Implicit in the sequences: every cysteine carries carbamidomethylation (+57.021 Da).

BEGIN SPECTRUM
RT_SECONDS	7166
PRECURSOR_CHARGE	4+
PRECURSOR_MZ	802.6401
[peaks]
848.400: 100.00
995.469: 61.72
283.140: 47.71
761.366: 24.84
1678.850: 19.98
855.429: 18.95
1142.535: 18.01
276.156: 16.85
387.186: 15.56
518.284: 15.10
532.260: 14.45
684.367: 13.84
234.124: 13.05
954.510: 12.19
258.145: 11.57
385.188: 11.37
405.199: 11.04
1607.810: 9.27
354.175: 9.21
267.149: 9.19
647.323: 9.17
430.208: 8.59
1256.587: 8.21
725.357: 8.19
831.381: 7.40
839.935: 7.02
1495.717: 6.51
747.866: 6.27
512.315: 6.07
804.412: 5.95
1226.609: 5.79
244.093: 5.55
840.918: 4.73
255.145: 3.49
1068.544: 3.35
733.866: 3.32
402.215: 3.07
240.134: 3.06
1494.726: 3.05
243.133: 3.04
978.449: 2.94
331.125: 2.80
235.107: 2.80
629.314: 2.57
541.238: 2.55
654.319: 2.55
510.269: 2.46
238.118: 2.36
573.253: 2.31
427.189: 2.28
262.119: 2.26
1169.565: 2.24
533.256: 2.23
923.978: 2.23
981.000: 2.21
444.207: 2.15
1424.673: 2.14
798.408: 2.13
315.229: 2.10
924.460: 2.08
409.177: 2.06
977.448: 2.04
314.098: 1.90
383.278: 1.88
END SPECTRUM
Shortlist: no reliable match
Neutral mass: 3206.531 Da

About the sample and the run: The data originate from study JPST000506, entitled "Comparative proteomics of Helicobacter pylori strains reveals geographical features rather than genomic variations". Conditions of this sample: organism: Helicobacter pylori. Digestion of the proteins employed trypsin.